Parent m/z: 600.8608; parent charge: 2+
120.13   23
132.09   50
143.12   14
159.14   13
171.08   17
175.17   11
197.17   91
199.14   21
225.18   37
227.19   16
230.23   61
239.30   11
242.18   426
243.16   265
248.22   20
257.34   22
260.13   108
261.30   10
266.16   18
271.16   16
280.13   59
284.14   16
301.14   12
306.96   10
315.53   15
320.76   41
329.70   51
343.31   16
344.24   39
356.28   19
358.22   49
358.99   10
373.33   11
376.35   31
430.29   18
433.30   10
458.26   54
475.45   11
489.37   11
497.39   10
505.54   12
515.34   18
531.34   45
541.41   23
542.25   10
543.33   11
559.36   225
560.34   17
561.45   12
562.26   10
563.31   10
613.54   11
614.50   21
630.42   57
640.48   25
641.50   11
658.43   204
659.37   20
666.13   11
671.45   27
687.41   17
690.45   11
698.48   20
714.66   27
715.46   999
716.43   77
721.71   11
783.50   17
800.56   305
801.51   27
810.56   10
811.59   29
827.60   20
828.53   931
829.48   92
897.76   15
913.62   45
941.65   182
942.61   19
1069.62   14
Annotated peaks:
y1 +L	132.09
y2 +Q	260.13
b1 +(tmt)-N	344.24
b2 +N	458.26
b3 +T	559.36
b4 +V	658.43
b5 +G	715.46
b6 +L	828.53
b7 +I	941.65
y2-H2O	242.18
b3-H2O	541.41
b4-H2O	640.48
b5-NH3	698.48
b6-NH3	811.59
a3	531.34
a4	630.42
a6	800.56
a7	913.62
b3 M+1	560.34
b4-H2O M+1	641.50
b4 M+1	659.37
b5 M+1	716.43
b6 M+1	829.48
b7 M+1	942.61
Sequence: (tmt)-NNTVGLIQL
Posterior probability: 0.99
Modifications: a TMT 6/10/11-plex tag on the N-terminus; Monoisotopic mass: 1199.7077 Da; Mass error: -0.5 ppm; Intensity explained: 74%; Bonds covered: 8 of 8; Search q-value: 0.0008; Species: Homo sapiens

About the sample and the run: The sample is from Homo sapiens. For digestion, trypsin was used. Which instrument and fragmentation? Orbitrap Fusion and HCD. Fragment tolerance: 0.5 m/z.